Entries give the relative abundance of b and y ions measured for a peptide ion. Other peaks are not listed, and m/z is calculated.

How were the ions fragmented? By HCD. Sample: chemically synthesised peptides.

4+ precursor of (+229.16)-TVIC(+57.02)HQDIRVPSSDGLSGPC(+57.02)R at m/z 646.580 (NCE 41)
[175.119,27%] (y1)
[216.605,13%] (y3^2)
[245.116,8%] (y4^2)
[331.218,36%] (b1)
[335.150,9%] (y2)
[420.734,3%] (b5^2)
[430.286,91%] (b2)
[432.202,19%] (y3)
[451.582,13%] (b9^3)
[484.763,9%] (b6^2)
[489.224,46%] (y4)
[516.955,4%] (b11^3)
[542.276,24%] (b7^2)
[543.370,77%] (b3)
[576.256,100%] (y5)
[598.818,6%] (b8^2)
[613.319,12%] (b14^3)
[627.639,4%] (y17^3)
[632.326,3%] (b15^3)
[676.869,11%] (b9^2)
[689.340,9%] (y6)
[694.341,4%] (y13^2)
[703.401,54%] (b4)
[726.403,7%] (b10^2)
[746.361,50%] (y7)
[750.883,46%] (y14^2)
[808.396,14%] (y15^2)
[840.460,8%] (b5)
[861.388,7%] (y8)
[872.426,15%] (y16^2)
[919.475,21%] (b14^2)
[940.955,7%] (y17^2)
[947.986,14%] (b15^2)
[1083.545,11%] (b7)
[1132.505,13%] (y11)
[1231.574,4%] (y12)

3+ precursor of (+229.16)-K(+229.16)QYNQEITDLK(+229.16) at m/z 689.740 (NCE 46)
[294.218,24%] (b1^2)
[358.247,44%] (b2^2)
[376.276,75%] (y1)
[439.779,23%] (b3^2)
[474.284,14%] (y6^2)
[489.360,100%] (y2)
[496.800,67%] (b4^2)
[538.313,9%] (y7^2)
[560.829,39%] (b5^2)
[587.428,33%] (b1)
[604.387,23%] (y3)
[625.351,27%] (b6^2)
[705.434,32%] (y4)
[715.487,19%] (b2)
[789.930,2%] (b9^2)
[818.518,11%] (y5)
[878.550,7%] (b3)
[947.561,8%] (y6)
[992.593,20%] (b4)
[1120.651,6%] (b5)
[1249.694,4%] (b6)

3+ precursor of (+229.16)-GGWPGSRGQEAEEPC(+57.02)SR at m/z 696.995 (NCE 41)
[175.119,32%] (y1)
[260.121,4%] (y4^2)
[262.151,13%] (y2)
[287.192,8%] (b1)
[344.213,24%] (b2)
[422.182,4%] (y3)
[464.254,13%] (b7^2)
[492.764,3%] (b8^2)
[519.234,100%] (y4)
[530.292,74%] (b3)
[556.794,5%] (b9^2)
[621.315,28%] (b10^2)
[627.345,2%] (b4)
[648.277,25%] (y5)
[656.833,18%] (b11^2)
[659.794,2%] (y11^2)
[684.367,17%] (b5)
[721.355,49%] (b12^2)
[771.399,12%] (b6)
[777.320,12%] (y6)
[780.347,15%] (y14^2)
[785.876,41%] (b13^2)
[834.402,2%] (b14^2)
[848.357,25%] (y7)
[873.387,2%] (y15^2)
[901.897,4%] (y16^2)
[957.934,8%] (b16^2)
[977.399,11%] (y8)
[1105.458,4%] (y9)
[1162.479,13%] (y10)

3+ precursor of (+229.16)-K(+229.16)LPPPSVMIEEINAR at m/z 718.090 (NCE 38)
[175.119,29%] (y1)
[246.156,4%] (y2)
[294.218,46%] (b1^2)
[350.760,100%] (b2^2)
[360.199,4%] (y3)
[399.286,50%] (b3^2)
[447.812,6%] (b4^2)
[473.283,16%] (y4)
[539.855,30%] (b6^2)
[587.428,53%] (b1)
[589.389,29%] (b7^2)
[602.326,19%] (y5)
[629.827,4%] (y11^2)
[654.909,21%] (b8^2)
[678.353,24%] (y12^2)
[700.512,28%] (b2)
[711.451,4%] (b9^2)
[726.879,8%] (y13^2)
[731.368,22%] (y6)
[775.973,5%] (b10^2)
[844.452,21%] (y7)
[975.493,23%] (y8)
[1074.561,8%] (y9)
[1161.593,11%] (y10)
[1258.646,33%] (y11)
[1355.699,19%] (y12)
[1452.752,11%] (y13)

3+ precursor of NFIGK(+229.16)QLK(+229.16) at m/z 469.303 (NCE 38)
[262.119,18%] (b2)
[375.203,5%] (b3)
[376.276,55%] (y1)
[487.842,10%] (y4^2)
[489.360,20%] (y2)
[516.352,100%] (y5^2)
[572.895,45%] (y6^2)
[617.418,15%] (y3)

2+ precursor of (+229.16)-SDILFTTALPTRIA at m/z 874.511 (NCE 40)
[317.202,10%] (b1)
[359.240,6%] (y3)
[432.229,100%] (b2)
[545.313,34%] (b3)
[557.341,19%] (y5)
[658.397,48%] (b4)
[670.425,7%] (y6)
[773.446,8%] (b12^2)
[805.466,23%] (b5)
[842.509,6%] (y8)
[906.513,6%] (b6)
[943.557,10%] (y9)
[1007.561,10%] (b7)
[1078.598,11%] (b8)
[1090.625,16%] (y10)
[1203.710,16%] (y11)
[1316.794,21%] (y12)

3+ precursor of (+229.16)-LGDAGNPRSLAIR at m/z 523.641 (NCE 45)
[175.119,100%] (y1)
[288.203,8%] (y2)
[343.254,16%] (b1)
[359.240,17%] (y3)
[400.276,12%] (b2)
[406.759,13%] (y7^2)
[463.780,1%] (y8^2)
[472.324,12%] (y4)
[492.291,3%] (y9^2)
[505.783,11%] (b8^2)
[515.303,94%] (b3)
[527.809,40%] (y10^2)
[549.299,11%] (b9^2)
[559.356,48%] (y5)
[586.340,21%] (b4)
[605.841,13%] (b10^2)
[613.834,5%] (y12^2)
[641.359,9%] (b11^2)
[643.361,31%] (b5)
[697.901,3%] (b12^2)
[757.404,26%] (b6)
[854.457,3%] (b7)
[1097.590,4%] (b9)
[1210.674,9%] (b10)

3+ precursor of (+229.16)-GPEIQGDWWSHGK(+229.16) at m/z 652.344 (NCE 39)
[285.682,43%] (y3^2)
[287.192,8%] (b1)
[329.198,17%] (y4^2)
[376.276,19%] (y1)
[422.237,8%] (y5^2)
[433.297,100%] (y2)
[513.287,38%] (b3)
[515.277,7%] (y6^2)
[570.356,39%] (y3)
[626.371,26%] (b4)
[657.388,53%] (y4)
[754.430,14%] (b5)
[811.451,5%] (b6)
[843.467,12%] (y5)
[926.478,72%] (b7)
[1029.547,2%] (y6)
[1112.557,12%] (b8)
[1298.637,2%] (b9)

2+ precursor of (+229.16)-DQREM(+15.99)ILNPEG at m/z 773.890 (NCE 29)
[205.082,6%] (y2)
[302.135,100%] (y3)
[345.197,74%] (b1)
[416.178,15%] (y4)
[453.221,7%] (b5^2)
[473.256,1%] (b2)
[509.763,9%] (b6^2)
[566.305,18%] (b7^2)
[623.327,67%] (b8^2)
[629.357,3%] (b3)
[671.853,8%] (b9^2)
[736.374,34%] (b10^2)
[758.399,4%] (b4)
[905.435,1%] (b5)
[1018.519,2%] (b6)
[1131.603,6%] (b7)
[1245.646,16%] (b8)

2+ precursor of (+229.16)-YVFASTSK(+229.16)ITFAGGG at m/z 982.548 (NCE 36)
[393.234,100%] (b1)
[492.302,64%] (b2)
[639.370,33%] (b3)
[671.892,58%] (b8^2)
[710.407,22%] (b4)
[728.434,39%] (b9^2)
[778.958,65%] (b10^2)
[797.440,19%] (b5)
[852.492,35%] (b11^2)
[888.011,31%] (b12^2)
[898.487,9%] (b6)
[916.522,10%] (b13^2)
[945.032,10%] (b14^2)
[1066.609,13%] (y9)
[1167.657,16%] (y10)
[1254.689,11%] (y11)
[1325.726,13%] (y12)
[1342.777,9%] (b8)